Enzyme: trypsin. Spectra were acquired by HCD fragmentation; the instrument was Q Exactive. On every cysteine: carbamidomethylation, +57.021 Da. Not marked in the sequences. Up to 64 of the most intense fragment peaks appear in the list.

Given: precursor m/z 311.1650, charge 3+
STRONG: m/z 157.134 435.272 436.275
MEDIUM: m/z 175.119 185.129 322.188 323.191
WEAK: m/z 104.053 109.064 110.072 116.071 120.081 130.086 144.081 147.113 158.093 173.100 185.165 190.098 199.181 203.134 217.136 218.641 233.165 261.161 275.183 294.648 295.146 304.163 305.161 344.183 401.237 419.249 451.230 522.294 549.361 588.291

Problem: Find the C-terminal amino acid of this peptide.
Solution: Arginine, R.

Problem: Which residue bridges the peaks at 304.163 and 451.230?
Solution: The peaks are 147.067 apart, matching phenylalanine (F) with residue mass 147.068.

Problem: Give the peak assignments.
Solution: y1 +R (175.119); y2 +E (304.163); y3 +F (451.230); y4 +H (588.291); y4++ (294.648); y5++ +V (344.183); y1-NH3 (158.093); a2 (217.136); p-H2O+++ (305.161); imm M (104.053); imm H (110.072); imm F (120.081)

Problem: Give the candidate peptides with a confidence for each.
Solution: MLVHFER, 99%

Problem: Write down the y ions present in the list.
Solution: y1, y2, y3, y4 and y5.